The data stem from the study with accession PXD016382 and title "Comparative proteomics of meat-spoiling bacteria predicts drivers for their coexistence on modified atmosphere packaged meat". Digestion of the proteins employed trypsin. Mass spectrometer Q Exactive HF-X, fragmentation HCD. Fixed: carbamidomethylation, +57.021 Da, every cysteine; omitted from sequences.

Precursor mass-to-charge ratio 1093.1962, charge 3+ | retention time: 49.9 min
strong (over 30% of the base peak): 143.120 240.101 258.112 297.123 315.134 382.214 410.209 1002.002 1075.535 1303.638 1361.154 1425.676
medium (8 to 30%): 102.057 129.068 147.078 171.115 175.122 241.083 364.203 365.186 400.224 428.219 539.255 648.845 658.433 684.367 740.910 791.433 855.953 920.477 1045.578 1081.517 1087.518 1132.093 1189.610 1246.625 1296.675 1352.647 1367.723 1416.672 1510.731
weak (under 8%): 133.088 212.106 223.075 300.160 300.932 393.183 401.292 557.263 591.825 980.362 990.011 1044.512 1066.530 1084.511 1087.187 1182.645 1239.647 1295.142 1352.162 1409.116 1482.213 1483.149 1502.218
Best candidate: EQGIEDNNDLFYEETLAGGHGTNDKELLR (prob. 99%)
Mods: none | Matched intensity: 82% | Bonds covered: 22 of 28 | Measured neutral mass: 3276.567 Da | Order not shown by the fragments: E1-Q2, G21-D24, K25-E26
Fragment assignments: 175.12 y1; 401.29 y3; 658.43 y5; 1045.58 y9; 1182.65 y10; 591.83 y10++; 1239.65 y11; 1296.68 y12; 648.85 y12++; 1367.72 y13; 684.37 y13++; 740.91 y14++; 791.43 y15++; 855.95 y16++; 920.48 y17++; 1002.00 y18++; 1075.54 y19++; 1132.09 y20++; 1189.61 y21++; 1246.63 y22++; 1303.64 y23++; 1361.15 y24++; 1425.68 y25++; 1482.21 y26++; 1510.73 y27++; 258.11 b2; 315.13 b3; 428.22 b4; 557.26 b5; 1066.53 y19-H2O++; 1295.14 y23-NH3++; 1352.16 y24-H2O++; 1352.65 y24-NH3++; 1416.67 y25-H2O++; 1502.22 y27-NH3++; 240.10 b2-H2O; 241.08 b2-NH3; 297.12 b3-H2O; 410.21 b4-H2O; 539.26 b5-H2O; 102.06 a1; 400.22 a4; 1087.19 p-H2O+++; 1087.52 p-NH3+++; 129.07 int. AG; 143.12 int. GI-CO; 171.12 int. GI; 300.16 int. GIE